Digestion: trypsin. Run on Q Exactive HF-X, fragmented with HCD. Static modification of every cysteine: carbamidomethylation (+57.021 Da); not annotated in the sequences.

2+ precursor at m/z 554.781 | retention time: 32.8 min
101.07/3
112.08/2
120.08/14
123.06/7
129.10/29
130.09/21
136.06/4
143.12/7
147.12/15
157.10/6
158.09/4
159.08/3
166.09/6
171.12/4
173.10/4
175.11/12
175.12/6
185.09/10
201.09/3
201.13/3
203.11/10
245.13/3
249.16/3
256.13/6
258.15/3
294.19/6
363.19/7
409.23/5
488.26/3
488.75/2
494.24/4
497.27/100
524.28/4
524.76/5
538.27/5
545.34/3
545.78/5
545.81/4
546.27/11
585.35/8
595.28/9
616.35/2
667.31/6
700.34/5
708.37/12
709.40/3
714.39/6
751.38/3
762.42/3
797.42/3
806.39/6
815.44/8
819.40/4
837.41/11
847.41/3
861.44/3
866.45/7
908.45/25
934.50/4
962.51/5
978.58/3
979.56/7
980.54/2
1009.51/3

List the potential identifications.
DGIREEFSR - 0.99

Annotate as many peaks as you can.
120.08 imm F, 158.09 y1-NH3+, 175.12 y1+, 245.13 y2-NH3+, 258.15 a3+, 409.23 y3+, 488.26 y8-H2O++, 488.75 y8-NH3++, 497.27 y8++, 538.27 y4+, 545.78 precursor-H2O++, 546.27 precursor-NH3++, 667.31 y5+, 700.34 b6+, 806.39 y6-NH3+, 847.41 b7+
Probably co-isolated: TTAELTMSEK (2+, m/z 555.78): 147.12 y1+, 203.11 b2+, 363.19 y3+, 494.24 y4+, 595.28 y5+, 708.37 y6+, 837.41 y7+, 908.45 y8+, 1009.51 y9+